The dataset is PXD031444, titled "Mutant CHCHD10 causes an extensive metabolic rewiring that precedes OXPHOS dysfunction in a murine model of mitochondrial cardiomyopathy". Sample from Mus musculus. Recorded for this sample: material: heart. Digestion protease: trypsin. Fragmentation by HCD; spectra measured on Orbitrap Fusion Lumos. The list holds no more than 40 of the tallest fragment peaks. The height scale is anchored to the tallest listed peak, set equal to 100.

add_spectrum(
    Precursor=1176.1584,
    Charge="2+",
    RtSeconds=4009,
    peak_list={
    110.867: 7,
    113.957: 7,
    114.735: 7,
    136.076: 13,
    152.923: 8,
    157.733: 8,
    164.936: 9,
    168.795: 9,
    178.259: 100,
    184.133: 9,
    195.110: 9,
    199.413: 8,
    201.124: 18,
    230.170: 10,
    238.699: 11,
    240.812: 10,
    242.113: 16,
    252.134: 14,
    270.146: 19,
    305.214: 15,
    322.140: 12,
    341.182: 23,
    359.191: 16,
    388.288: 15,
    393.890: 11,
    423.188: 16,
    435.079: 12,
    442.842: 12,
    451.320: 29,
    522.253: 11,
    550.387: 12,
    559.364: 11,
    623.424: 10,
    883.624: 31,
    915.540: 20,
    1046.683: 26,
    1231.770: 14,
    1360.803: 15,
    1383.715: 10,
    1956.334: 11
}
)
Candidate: VTSAYLQDIENAYK[TMTpro]K[TMTpro] - 99%
Mods: a TMTpro tag on K14 and a TMTpro tag on K15 | Molecular formula: C94[13C]14H173N21[15N]4O32 | Share of listed intensity explained: 44% | Bonds covered: 8 of 14 | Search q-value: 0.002 | Protein: NADH dehydrogenase [ubiquinone] 1 alpha subcomplex subunit 10, mitochondrial (Ndufa10, Q99LC3) | Residues: 229-243 | Protein's organism: Mus musculus
Annotation: {"883.624": "y2", "451.320": "y1", "1046.683": "y3", "341.182": "b4-H2O", "915.540": "y10++", "270.146": "b3-H2O", "201.124": "b2", "423.188": "int TSAY", "359.191": "b4", "1360.803": "y6", "305.214": "intact tag", "1231.770": "y5", "136.076": "immonium Y", "322.140": "int SAY", "522.253": "b5"}